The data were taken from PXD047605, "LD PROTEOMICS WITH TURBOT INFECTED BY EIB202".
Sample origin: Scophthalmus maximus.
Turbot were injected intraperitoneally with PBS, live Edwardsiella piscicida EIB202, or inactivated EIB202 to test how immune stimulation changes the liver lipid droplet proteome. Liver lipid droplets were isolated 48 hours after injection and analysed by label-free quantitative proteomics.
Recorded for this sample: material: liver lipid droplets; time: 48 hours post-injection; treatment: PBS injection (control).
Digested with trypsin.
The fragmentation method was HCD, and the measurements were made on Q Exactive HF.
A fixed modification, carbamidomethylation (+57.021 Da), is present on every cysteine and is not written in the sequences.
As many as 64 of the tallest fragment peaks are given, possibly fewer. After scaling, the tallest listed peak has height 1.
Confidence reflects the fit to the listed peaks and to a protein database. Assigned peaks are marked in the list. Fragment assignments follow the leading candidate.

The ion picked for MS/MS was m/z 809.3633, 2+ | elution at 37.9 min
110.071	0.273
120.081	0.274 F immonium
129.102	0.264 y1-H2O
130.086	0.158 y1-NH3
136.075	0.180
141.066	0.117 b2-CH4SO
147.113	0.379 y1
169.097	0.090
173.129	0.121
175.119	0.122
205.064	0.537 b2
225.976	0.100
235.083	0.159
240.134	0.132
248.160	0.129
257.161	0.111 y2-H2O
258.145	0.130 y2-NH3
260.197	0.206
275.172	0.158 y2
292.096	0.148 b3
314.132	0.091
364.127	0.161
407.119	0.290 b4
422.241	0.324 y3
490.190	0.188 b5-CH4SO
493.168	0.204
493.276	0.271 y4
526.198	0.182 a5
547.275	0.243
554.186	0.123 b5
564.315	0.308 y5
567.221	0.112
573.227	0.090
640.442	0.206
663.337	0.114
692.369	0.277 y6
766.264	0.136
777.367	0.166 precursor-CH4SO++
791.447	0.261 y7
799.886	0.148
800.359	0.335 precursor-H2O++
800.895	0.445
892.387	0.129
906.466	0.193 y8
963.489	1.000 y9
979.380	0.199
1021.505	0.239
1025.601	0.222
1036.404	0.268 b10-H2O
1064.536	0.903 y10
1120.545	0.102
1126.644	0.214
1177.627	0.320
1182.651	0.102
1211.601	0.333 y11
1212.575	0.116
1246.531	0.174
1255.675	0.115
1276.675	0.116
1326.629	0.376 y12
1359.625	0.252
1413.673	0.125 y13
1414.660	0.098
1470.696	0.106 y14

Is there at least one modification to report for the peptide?
Yes, it carries oxidation on M1.

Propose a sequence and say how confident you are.
M[+15.9949]GSDFTGDVQAAFQK [firm]